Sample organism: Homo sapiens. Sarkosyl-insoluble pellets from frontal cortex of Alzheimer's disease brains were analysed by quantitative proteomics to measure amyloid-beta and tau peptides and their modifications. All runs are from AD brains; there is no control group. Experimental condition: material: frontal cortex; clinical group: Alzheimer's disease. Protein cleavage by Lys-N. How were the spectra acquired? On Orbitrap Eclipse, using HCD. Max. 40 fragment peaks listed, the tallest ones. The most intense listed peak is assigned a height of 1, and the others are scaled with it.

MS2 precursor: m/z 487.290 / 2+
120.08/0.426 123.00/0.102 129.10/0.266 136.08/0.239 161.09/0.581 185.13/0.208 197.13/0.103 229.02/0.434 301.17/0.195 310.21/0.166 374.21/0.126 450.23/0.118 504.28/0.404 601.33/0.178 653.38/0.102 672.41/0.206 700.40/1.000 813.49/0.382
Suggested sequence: KEVFPVLAA [99%]
Share of listed intensity explained: 74%
Protein's organism: Homo sapiens
Assignments: 161.09 [y2], 504.28 [b4], 601.33 [b5], 301.17 [b5^2], 700.40 [b6], 813.49 [b7], 672.41 [a6], 185.13 [internal LA], 197.13 [internal PV], 310.21 [internal PVL], 120.08 [Imm-F]